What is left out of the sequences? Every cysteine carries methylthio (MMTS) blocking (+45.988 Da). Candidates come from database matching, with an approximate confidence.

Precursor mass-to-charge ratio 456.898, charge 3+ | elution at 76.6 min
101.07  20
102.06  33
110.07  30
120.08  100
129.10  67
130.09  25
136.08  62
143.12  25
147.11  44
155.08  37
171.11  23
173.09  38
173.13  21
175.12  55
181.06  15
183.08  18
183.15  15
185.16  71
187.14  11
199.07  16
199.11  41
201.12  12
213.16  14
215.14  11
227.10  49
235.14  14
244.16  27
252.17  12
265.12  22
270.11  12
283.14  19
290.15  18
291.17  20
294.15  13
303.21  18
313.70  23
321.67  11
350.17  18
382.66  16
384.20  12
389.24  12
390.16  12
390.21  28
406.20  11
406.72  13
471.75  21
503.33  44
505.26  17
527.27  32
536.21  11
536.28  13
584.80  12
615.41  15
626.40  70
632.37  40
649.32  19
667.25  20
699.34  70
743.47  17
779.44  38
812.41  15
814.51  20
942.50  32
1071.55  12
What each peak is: a1 = 102.06; immonium F = 120.08; immonium Y = 136.08; a2 = 173.09; y1 = 175.12; b2-H2O = 183.08; y4^2 = 252.17; y2 = 303.21; int. PEY = 390.16; y7^2 = 471.75; y4 = 503.33; y8-H2O^2 = 527.27; y8^2 = 536.28; y9^2 = 584.80; y5 = 632.37; y6 = 779.44; y7 = 942.50; y8 = 1071.55
Ranked matches:
1. EAPEYFESIKR, confident
Modifications: none | Matched intensity: 35% | Protein: Glutamine--tRNA ligase (GLN4, P13188) | Position in protein: 298-308 | Organism: Saccharomyces cerevisiae | Measured neutral mass: 1367.672 Da | Residues the ladder does not order: E1-A2, S8-I9

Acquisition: The sample was sourced from Saccharomyces cerevisiae. The sample: material: whole cell lysate, affinity pulldown eluate; medium: YPD; time: mid-exponential phase. Digestion enzyme: trypsin. Instrument used: Q Exactive.